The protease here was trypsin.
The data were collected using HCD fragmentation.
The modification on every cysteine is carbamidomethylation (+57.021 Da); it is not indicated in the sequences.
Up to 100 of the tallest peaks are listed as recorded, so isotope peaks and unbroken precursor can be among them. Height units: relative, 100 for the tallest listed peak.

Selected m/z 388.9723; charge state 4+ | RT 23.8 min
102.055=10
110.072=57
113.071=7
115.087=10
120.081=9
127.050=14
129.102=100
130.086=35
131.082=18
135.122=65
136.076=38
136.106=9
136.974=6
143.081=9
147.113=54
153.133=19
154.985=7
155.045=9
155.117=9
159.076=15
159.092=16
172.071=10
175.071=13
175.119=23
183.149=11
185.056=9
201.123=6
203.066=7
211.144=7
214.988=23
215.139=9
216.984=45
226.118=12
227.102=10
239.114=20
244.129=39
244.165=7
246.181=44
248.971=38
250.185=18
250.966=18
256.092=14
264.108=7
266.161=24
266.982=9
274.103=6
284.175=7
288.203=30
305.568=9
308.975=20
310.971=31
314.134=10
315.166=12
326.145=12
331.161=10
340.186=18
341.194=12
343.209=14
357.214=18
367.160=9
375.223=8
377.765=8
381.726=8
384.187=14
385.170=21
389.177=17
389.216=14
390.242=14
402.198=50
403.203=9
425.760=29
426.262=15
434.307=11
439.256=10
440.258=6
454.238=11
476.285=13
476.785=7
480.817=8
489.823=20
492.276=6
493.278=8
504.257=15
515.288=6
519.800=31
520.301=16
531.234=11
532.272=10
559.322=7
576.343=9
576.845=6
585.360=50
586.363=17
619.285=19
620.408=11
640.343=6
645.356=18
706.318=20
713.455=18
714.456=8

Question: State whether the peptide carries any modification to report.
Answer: No, nothing to report.

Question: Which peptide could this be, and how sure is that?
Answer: KDSALSTHKPIEVK
Assignment confidence: 99%

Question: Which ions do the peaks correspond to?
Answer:
- imm(E), 102.055
- imm(H), 110.072
- y(1)-H2O, 129.102
- y(1)-NH3, 130.086
- y(1), 147.113
- b(2)-H2O, 226.118
- b(2)-NH3, 227.102
- b(2), 244.129
- y(2), 246.181
- int(DSA-H2O), 256.092
- int(DSA), 274.103
- y(7)(3+), 284.175
- b(3)-NH3, 314.134
- int(STH), 326.145
- b(3), 331.161
- int(PIE), 340.186
- y(3)-H2O, 357.214
- y(3), 375.223
- b(4)-H2O, 384.187
- b(4)-NH3, 385.170
- b(4), 402.198
- b(4) 13C, 403.203
- y(7)(2+), 425.760
- y(7)(2+) 13C, 426.262
- int(PIEV), 439.256
- int(PIEV) 13C, 440.258
- int(STHK), 454.238
- y(8)(2+), 476.285
- y(8)(2+) 13C, 476.785
- y(9)(2+), 519.800
- y(9)(2+) 13C, 520.301
- y(10)(2+), 576.343
- y(10)(2+) 13C, 576.845
- y(5), 585.360
- y(5) 13C, 586.363
- y(6), 713.455
- y(6) 13C, 714.456

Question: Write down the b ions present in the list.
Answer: b2, b3 and b4.

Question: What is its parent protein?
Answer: Isoform 2 of LIM domain-binding protein 3 (Ldb3, Q9JKS4-2), residues 128 to 141; number of other genes with the same peptide: 1.